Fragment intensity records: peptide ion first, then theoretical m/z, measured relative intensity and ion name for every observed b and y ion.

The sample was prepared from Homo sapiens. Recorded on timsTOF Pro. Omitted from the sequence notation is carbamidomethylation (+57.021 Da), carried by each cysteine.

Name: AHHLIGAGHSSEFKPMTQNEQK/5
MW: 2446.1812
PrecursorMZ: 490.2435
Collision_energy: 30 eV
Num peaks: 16
209.103 33 b2
346.162 100 b3
404.214 30 y3
447.738 27 b9++
459.246 47 b4
491.254 43 b10++
518.257 9 y4
572.330 31 b5
599.292 42 b12++
629.352 34 b6
646.315 33 y5
672.826 8 b13++
747.363 38 y6
878.404 55 y7
975.456 18 y8
1103.551 19 y9

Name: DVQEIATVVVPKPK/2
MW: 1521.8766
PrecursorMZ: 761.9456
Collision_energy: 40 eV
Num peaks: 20
215.103 18 b2
244.166 32 y2
343.161 89 b3
372.261 31 y3
469.313 74 y4
472.204 100 b4
568.382 50 y5
585.288 6 b5
656.325 25 b6
667.450 54 y6
757.373 21 b7
766.519 19 y7
856.441 13 b8
867.566 81 y8
938.603 50 y9
955.509 12 b9
1051.687 6 y10
1054.578 6 b10
1180.730 26 y11
1279.726 6 b12

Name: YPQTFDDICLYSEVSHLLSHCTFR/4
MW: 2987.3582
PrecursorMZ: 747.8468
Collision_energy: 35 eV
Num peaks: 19
292.136 57 y4++
322.187 34 y2
423.235 44 y3
490.230 21 b4
517.266 57 y8++
583.266 55 y4
585.795 63 y9++
629.311 32 y10++
720.325 9 y5
786.883 100 y13++
807.357 34 y6
867.352 35 b7
868.415 64 y14++
920.441 10 y7
924.957 26 y15++
980.436 20 b8
1004.972 51 y16++
1033.525 32 y8
1119.028 10 y18++